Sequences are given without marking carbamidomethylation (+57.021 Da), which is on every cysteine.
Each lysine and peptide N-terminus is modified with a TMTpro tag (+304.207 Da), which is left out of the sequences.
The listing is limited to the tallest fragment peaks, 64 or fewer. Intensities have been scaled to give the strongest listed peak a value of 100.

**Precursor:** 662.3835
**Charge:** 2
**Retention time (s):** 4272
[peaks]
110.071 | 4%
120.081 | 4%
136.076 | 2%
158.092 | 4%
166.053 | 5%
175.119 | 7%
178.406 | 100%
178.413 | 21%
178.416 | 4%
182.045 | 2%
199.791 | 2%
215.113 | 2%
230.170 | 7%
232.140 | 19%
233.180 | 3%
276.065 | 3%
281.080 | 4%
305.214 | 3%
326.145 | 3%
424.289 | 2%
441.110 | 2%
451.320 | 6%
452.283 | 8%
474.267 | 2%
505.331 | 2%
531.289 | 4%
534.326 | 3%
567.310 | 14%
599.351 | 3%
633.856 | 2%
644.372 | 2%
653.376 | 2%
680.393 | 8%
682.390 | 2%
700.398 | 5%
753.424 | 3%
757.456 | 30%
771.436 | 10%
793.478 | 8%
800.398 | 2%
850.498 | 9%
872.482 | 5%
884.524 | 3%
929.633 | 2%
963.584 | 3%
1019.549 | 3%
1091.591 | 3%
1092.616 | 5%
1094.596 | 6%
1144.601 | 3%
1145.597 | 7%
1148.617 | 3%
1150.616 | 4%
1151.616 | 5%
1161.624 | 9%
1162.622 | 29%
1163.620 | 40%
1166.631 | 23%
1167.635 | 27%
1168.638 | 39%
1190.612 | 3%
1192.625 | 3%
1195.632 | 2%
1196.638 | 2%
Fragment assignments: 757.46 y7; 232.14 y2; 567.31 b2; 850.50 b5; 680.39 b3; 452.28 b1; 793.48 b4; 175.12 y1; 872.48 y8; 1092.62 b7; 120.08 immonium F; 158.09 y1-NH3; 531.29 y5; 963.58 b6; 305.21 whole tag; 424.29 a1; 644.37 y6; 215.11 y2-NH3; 653.38 precursor-H2O 2+; 474.27 y4
Match: FDLIGLEGR (secure)
Precursor error: +0.4 ppm
Matched intensity: 26%
Bonds covered: 8 of 8
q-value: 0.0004
Species: Homo sapiens
Precursor neutral mass: 1322.752 Da
Order not fixed by the main ion series: none

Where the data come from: Taxon: Homo sapiens. Sample conditions: strain: HCT116; material: cell lysate; extract: soluble fraction after 48-58 °C heat gradient; multiplexed treatments: water control, O-acetyl-ADP-ribose, ADP-ribose, nicotinamide, NAD, AMP (1 mM each). Digested with trypsin. Measured on Orbitrap Fusion Lumos (HCD).